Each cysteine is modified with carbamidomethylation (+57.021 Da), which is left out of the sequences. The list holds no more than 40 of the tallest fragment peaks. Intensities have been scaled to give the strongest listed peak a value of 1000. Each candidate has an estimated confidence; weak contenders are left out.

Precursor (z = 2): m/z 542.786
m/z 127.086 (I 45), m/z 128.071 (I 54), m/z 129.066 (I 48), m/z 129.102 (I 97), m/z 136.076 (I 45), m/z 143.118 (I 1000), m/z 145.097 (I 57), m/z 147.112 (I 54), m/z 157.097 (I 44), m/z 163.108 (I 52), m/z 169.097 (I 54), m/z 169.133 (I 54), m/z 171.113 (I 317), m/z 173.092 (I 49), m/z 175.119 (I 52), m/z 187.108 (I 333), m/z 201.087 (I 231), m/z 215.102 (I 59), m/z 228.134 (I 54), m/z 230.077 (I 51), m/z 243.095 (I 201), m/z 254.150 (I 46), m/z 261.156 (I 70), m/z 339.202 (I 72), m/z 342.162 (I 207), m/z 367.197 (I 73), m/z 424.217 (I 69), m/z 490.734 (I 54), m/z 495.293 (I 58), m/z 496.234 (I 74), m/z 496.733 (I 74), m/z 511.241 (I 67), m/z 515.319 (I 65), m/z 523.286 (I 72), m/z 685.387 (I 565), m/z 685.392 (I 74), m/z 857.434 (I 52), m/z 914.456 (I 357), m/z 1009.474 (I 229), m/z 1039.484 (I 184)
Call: GLGGDP[Oxidation]GP[Oxidation]VGVK
Assignment confidence: low, 40%
Neutral mass: 1083.557 Da
Assigned peaks: 129.102 [y1-H2O] | 143.118 [a2] | 147.112 [y1] | 157.097 [int. VG] | 171.113 [b2] | 228.134 [b3] | 230.077 [int. GGD] | 515.319 [y5] | 685.387 [y7] | 857.434 [y9] | 914.456 [y10]

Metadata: The origin of the sample is Danio rerio. Sample conditions: material: larval heads. Digest: trypsin. Analysis was carried out on Q Exactive. The peak lists were processed by MaxQuant, which moves fragments of known charge to their 1+ m/z.